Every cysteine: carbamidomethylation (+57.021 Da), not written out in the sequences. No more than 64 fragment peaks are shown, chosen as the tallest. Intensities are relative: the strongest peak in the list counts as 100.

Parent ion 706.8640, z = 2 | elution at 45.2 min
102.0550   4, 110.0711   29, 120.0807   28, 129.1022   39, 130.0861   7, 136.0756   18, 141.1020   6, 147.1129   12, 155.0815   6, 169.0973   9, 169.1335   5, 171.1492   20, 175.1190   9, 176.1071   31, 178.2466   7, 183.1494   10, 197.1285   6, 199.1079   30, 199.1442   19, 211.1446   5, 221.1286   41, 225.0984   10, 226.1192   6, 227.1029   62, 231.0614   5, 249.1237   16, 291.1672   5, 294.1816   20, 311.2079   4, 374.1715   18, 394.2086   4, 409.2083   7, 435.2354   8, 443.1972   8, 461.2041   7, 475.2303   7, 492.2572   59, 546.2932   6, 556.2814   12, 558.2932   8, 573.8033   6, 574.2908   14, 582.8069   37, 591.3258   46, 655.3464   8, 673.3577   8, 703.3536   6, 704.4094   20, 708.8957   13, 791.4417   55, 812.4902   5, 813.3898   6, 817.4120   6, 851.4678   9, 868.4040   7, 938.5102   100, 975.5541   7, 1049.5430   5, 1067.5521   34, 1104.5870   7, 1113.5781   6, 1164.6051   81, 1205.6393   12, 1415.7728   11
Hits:
1. FTPQ[+0.9840]FSLVGPYR (0.99)
Modified residues: deamidation on Q4 | Elemental formula: C68H97N15O18 | Calculated monoisotopic mass: 1411.7136 Da | Error: -0.1 ppm | Intensity explained: 64% | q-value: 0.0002
Fragment assignments: 120.08 = imm. F | 136.08 = imm. Y | 155.08 = GP internal | 175.12 = y1 | 199.11 = TP internal | 221.13 = a2 | 227.10 = PQ[+0.9840] internal | 249.12 = b2 | 374.17 = PQ[+0.9840]F internal | 435.24 = y3 | 461.20 = PQ[+0.9840]FS internal | 475.23 = y4-17 | 492.26 = y4 | 573.80 = y10-18^2 | 574.29 = PQ[+0.9840]FSL internal | 582.81 = y10^2 | 591.33 = y5 | 673.36 = PQ[+0.9840]FSLV internal | 704.41 = y6 | 791.44 = y7 | 938.51 = y8 | 1049.54 = y9-18 | 1067.55 = y9 | 1164.61 = y10

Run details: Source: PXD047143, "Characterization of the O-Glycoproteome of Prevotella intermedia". The material is from Prevotella intermedia ATCC 25611 = DSM 20706. The sample: strain: ATCC 25611. Protease used: trypsin. Which instrument? Orbitrap Fusion Lumos.